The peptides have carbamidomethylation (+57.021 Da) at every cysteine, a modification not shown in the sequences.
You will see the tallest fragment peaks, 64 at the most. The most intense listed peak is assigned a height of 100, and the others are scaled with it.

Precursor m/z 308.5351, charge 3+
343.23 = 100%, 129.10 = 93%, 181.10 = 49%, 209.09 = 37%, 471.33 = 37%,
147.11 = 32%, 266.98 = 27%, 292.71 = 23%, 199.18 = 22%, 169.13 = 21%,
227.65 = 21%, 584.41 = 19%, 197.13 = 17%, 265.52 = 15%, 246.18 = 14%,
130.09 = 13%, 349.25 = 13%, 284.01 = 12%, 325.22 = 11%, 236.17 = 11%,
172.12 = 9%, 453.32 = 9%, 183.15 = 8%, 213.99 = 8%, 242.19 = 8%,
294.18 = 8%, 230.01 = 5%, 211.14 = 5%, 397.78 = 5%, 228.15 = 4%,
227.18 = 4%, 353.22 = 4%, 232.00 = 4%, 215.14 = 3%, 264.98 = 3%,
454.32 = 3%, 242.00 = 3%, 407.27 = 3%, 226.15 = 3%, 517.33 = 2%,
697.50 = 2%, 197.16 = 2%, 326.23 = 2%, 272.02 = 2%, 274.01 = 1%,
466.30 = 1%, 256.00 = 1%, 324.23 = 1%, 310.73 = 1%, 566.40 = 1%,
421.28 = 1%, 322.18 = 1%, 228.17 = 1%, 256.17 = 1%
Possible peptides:
#1 EPIIKPVK | 99%
Modifications: none; Share of listed intensity explained: 78%; Bond coverage: 7 of 7; From protein: 116 kDa U5 small nuclear ribonucleoprotein component (EFTUD2, Q15029); Residues: 91-98; Observed mass: 922.583 Da; Order taken from the database: none
Fragment assignments:
343.23 = 100% "y3+", 129.10 = 93% "y1-H2O+", 181.10 = 49% "n/a", 209.09 = 37% "b2-H2O+", 471.33 = 37% "y4+",
147.11 = 32% "y1+", 266.98 = 27% "n/a", 292.71 = 23% "y5++", 199.18 = 22% "int II-CO", 169.13 = 21% "int PV-CO",
227.65 = 21% "y4-NH3++", 584.41 = 19% "y5+", 197.13 = 17% "int PV", 265.52 = 15% "y7+++", 246.18 = 14% "y2+",
130.09 = 13% "y1-NH3+", 349.25 = 13% "y6++", 284.01 = 12% "n/a", 325.22 = 11% "y3-H2O+", 236.17 = 11% "y4++",
172.12 = 9% "y3++", 453.32 = 9% "y4-H2O+", 183.15 = 8% "int PI-CO", 213.99 = 8% "n/a", 242.19 = 8% "int IK",
294.18 = 8% "n/a", 230.01 = 5% "n/a", 211.14 = 5% "int PI", 397.78 = 5% "y7++", 228.15 = 4% "n/a",
227.18 = 4% "int II", 353.22 = 4% "n/a", 232.00 = 4% "n/a", 215.14 = 3% "n/a", 264.98 = 3% "n/a",
454.32 = 3% "n/a", 242.00 = 3% "n/a", 407.27 = 3% "n/a", 226.15 = 3% "int KP", 517.33 = 2% "n/a",
697.50 = 2% "y6+", 197.16 = 2% "n/a", 326.23 = 2% "n/a", 272.02 = 2% "n/a", 274.01 = 1% "n/a",
466.30 = 1% "n/a", 256.00 = 1% "n/a", 324.23 = 1% "int PII", 310.73 = 1% "n/a", 566.40 = 1% "n/a",
421.28 = 1% "n/a", 322.18 = 1% "b3-H2O+", 228.17 = 1% "n/a", 256.17 = 1% "n/a"

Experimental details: The biological source of the sample is Homo sapiens. MS2 fragmentation method: HCD.